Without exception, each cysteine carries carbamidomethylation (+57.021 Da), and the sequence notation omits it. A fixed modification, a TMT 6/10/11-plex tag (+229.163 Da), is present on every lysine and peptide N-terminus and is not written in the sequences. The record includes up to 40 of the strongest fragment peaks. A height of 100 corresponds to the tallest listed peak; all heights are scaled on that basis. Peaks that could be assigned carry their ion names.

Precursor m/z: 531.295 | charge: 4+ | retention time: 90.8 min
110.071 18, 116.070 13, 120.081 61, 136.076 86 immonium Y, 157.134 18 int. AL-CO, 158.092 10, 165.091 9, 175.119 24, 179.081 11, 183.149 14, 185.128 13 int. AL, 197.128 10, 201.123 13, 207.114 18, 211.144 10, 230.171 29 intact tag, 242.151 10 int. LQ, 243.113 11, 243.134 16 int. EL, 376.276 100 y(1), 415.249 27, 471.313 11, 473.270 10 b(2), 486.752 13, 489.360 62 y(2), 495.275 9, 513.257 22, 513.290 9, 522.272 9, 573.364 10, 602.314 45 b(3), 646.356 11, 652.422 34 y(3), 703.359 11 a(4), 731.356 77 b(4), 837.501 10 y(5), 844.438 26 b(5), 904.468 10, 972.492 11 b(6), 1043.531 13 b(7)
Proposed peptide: GWEELQALEGQYLK [99%]
Calculated monoisotopic mass: 2121.1512 Da; Matched intensity: 62%; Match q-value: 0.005; Protein: Probable anion transporting ATPase (Synpcc7942_2085, Q31LF4); Location: 77-90; Organism: Synechococcus elongatus; Measured neutral mass: 2121.151 Da; Order not shown by the fragments: G1-W2, L8-E9, G10-Q11

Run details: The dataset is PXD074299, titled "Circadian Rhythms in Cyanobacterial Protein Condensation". The sample was prepared from Synechococcus elongatus PCC 7942 = FACHB-805. Conditions of this sample: strain: PCC 7942; time: dawn; extract: insoluble pellet fraction. Protease: trypsin. The instrument was Orbitrap Fusion Lumos, and the fragmentation method was HCD.